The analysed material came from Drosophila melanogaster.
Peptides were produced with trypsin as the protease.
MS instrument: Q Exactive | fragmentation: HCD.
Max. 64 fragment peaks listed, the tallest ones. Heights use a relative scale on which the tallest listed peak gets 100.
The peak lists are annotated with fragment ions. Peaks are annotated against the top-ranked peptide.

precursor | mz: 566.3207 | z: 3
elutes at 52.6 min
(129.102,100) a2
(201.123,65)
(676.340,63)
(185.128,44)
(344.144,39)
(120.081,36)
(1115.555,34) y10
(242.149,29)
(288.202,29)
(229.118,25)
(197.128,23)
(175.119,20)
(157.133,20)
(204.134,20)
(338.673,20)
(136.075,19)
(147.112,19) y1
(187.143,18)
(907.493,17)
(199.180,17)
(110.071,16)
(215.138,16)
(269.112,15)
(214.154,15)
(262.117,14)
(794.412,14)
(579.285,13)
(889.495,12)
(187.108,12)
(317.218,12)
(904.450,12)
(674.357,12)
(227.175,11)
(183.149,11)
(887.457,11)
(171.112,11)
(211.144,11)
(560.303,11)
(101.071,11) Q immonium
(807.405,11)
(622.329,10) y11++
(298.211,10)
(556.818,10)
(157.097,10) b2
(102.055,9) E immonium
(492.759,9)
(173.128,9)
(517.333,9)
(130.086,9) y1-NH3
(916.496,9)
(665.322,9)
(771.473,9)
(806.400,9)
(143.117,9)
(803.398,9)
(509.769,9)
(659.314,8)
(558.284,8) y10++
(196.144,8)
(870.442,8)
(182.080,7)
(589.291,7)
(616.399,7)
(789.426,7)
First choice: VGLAIKPGTEVQDLEK (confidence 90%)
PTMs: none; Calculated monoisotopic mass: 1695.9407 Da; Precursor error: -0.3 ppm; Share of listed intensity explained: 19%; Cleavages seen: 4 of 15; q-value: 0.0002; Organism: Drosophila melanogaster; Observed mass: 1695.940 Da; Residues the ladder does not order: V1-G2, L3-I5, P7-E15